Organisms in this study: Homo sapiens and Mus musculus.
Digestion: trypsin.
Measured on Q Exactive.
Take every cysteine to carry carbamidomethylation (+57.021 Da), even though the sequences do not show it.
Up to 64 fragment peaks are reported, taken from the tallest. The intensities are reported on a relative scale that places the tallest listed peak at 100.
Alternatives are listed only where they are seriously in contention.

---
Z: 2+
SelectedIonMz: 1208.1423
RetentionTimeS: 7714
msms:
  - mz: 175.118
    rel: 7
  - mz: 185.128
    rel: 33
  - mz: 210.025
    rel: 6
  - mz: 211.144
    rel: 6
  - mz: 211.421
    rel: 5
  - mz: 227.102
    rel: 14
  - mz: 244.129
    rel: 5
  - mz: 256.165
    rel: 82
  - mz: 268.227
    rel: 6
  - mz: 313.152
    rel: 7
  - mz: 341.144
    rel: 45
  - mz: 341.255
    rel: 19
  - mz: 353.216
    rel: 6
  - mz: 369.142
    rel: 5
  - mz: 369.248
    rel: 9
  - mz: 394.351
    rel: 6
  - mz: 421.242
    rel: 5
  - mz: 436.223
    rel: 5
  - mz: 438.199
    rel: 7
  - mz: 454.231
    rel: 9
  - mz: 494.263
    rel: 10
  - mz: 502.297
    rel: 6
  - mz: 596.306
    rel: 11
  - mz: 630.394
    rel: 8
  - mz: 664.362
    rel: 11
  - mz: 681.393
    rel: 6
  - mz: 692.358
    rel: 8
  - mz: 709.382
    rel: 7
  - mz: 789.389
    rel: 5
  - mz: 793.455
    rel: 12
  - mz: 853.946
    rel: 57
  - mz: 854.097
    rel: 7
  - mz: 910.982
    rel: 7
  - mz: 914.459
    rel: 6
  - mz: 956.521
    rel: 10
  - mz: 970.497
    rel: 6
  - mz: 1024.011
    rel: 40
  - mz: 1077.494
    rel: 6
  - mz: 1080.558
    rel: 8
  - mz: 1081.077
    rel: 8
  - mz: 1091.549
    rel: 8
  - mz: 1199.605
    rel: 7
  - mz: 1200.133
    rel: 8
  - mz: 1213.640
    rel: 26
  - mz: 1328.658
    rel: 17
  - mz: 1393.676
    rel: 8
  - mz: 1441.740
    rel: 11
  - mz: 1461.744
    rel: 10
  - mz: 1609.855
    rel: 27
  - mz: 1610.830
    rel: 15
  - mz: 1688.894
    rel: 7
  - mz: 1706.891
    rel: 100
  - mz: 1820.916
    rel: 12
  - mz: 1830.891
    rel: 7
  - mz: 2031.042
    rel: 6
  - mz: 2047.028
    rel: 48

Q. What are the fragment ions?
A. 502.30 -> y5 | 630.39 -> y6 | 793.46 -> y7 | 956.52 -> y8 | 1213.64 -> y10 | 1328.66 -> y11 | 1441.74 -> y12 | 1609.86 -> y14 | 1706.89 -> y15 | 853.95 -> y15^2 | 1820.92 -> y16 | 910.98 -> y16^2 | 2047.03 -> y18 | 1024.01 -> y18^2 | 1080.56 -> y19^2 | 185.13 -> b2 | 256.17 -> b3 | 369.25 -> b4 | 709.38 -> b7 | 1688.89 -> y15-H2O | 692.36 -> b7-NH3 | 341.26 -> a4 | 681.39 -> a7 | 211.14 -> internal LP | 227.10 -> internal PE | 341.14 -> internal PEN | 353.22 -> internal AALP | 438.20 -> internal PENP | 454.23 -> internal LPEN | 494.26 -> internal PPAID

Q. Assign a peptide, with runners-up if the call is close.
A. LAALPENPPAIDWAYYKANVAK
Match probability: 99%

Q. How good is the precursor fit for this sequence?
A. The calculated value is m/z 1208.1390, and the resulting error is +2.7 ppm.